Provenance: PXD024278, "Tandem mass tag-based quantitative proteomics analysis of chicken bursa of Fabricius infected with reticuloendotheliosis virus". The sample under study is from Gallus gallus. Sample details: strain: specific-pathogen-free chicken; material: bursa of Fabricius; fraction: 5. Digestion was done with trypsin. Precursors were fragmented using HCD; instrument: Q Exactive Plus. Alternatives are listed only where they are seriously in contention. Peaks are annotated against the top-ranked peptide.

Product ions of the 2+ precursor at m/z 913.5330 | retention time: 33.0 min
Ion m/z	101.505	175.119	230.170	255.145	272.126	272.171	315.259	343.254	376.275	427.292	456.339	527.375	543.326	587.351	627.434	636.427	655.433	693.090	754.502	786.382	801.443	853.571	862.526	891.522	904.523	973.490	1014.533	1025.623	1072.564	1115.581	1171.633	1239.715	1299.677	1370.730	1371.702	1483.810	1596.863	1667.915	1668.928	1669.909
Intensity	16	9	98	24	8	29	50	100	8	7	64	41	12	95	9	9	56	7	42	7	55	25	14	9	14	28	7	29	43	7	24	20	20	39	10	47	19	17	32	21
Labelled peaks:
mz,ion
175.119,y1 +R
272.171,y2 +P
587.351,y5 +TTL
801.443,y7 +VD
973.490,y9 +GD
1072.564,y10 +V
1171.633,y11 +V
1370.730,y13 +AQ
1483.810,y14 +L
343.254,b1 +[TMT6plex]-I
456.339,b2 +L
527.375,b3 +A
655.433,b4 +Q
754.502,b5 +V
853.571,b6 +V
1025.623,b8 +GD
1239.715,b10 +VD
255.145,y2-NH3
315.259,a1
904.523,prec-H2O++
272.126,internal VGD
230.170,tag ion
Peptide: [TMT6plex]-ILAQVVGDVDTTLPR (confidence 99%)
Mods: a TMT 6/10/11-plex tag on the N-terminus
Precursor error: +0.1 ppm
Share of listed intensity explained: 80%
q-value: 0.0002
Source protein: 116 kDa U5 small nuclear ribonucleoprotein component (EFTUD2, Q5F3X4)
Taxon: Gallus gallus
Measured neutral mass: 1825.051 Da